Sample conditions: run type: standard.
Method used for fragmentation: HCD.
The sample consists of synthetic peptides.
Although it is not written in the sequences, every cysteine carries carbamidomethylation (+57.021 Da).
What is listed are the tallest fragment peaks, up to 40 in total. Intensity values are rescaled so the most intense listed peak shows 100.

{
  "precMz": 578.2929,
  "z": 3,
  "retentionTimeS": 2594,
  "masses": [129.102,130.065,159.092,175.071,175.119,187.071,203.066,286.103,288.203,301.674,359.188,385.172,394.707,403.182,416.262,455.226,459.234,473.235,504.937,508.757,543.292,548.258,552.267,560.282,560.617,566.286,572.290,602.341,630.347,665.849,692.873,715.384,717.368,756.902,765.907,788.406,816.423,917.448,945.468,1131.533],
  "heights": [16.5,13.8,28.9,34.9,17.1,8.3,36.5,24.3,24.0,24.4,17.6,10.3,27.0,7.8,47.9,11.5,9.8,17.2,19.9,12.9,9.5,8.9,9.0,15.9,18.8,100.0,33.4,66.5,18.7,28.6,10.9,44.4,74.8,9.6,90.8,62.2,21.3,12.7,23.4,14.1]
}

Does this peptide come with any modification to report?
Negative.

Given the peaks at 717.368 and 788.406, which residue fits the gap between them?
Observed 71.038, residue mass 71.037, matched to alanine (A).

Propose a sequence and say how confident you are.
DSTVKVWEADWQIR
Chance of being right: 99%

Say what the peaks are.
159.092 -> imm. W; 175.071 -> a2+; 175.119 -> y1+; 187.071 -> internal-AD; 203.066 -> b2+; 286.103 -> b3-H2O+; 288.203 -> y2+; 301.674 -> y4++; 359.188 -> y5++; 385.172 -> b4-H2O+; 394.707 -> y6++; 403.182 -> b4+; 416.262 -> y3+; 473.235 -> b8++; 508.757 -> b9++; 543.292 -> internal-KVWE; 552.267 -> y8++; 572.290 -> precursor-H2O+++; 602.341 -> y4+; 630.347 -> b6+; 665.849 -> y10++; 715.384 -> y11++; 717.368 -> y5+; 756.902 -> y12-H2O++; 765.907 -> y12++; 788.406 -> y6+; 816.423 -> b7+; 917.448 -> y7+; 945.468 -> b8+; 1131.533 -> b10+

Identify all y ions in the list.
y1, y2, y3, y4, y5, y6, y7, y8, y10, y11 and y12.

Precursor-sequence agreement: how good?
Theory gives m/z 578.2933; the error is then -0.7 ppm.

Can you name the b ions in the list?
b2, b4, b6, b7, b8, b9 and b10.

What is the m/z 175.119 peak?
m/z 175.119 is assigned as y1+, that is, the last residue (R), charge 1+.